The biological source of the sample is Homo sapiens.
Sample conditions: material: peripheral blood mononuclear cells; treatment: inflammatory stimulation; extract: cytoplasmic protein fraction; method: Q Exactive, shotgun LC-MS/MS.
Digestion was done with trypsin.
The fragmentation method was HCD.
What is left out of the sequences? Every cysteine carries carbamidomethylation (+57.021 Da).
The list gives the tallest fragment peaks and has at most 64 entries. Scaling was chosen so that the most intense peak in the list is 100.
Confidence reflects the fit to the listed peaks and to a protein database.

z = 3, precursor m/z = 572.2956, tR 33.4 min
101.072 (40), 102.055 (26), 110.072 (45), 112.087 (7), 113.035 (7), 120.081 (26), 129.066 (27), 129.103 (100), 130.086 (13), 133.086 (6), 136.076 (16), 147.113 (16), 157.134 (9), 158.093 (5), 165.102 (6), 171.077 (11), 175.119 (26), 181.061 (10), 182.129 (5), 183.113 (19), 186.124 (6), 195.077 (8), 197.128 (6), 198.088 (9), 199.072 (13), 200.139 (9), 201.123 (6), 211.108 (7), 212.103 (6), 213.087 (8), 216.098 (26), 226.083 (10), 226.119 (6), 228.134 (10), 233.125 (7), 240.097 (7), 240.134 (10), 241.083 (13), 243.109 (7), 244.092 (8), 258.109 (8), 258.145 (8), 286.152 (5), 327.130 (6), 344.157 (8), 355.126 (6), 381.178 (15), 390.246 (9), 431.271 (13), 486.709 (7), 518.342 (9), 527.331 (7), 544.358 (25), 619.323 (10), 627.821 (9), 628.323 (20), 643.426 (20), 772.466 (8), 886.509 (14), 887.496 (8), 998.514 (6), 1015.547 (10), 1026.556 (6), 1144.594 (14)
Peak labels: y1 +K (147.113); y3 +RQ (431.271); y4 +L (544.358); y5 +V (643.426); y6 +E (772.466); y7 +N (886.509); y8 +E (1015.547); y9 +E (1144.594); b2 +TN (216.098); b3 +Q (344.157); y1-H2O (129.103); y1-NH3 (130.086); y2-NH3 (258.145); y4-NH3 (527.331); y8-NH3 (998.514); y10-H2O++ (627.821); y10-NH3++ (628.323); b2-H2O (198.088); b2-NH3 (199.072); b3-NH3 (327.130); imm. Q (101.072); imm. E (102.055); imm. R-NH3 (112.087)
Call: TNQVQEENEVLRQK
P(correct): 99%
Modifications: none
Calculated mass: 1713.8646 Da
Precursor error: +0.2 ppm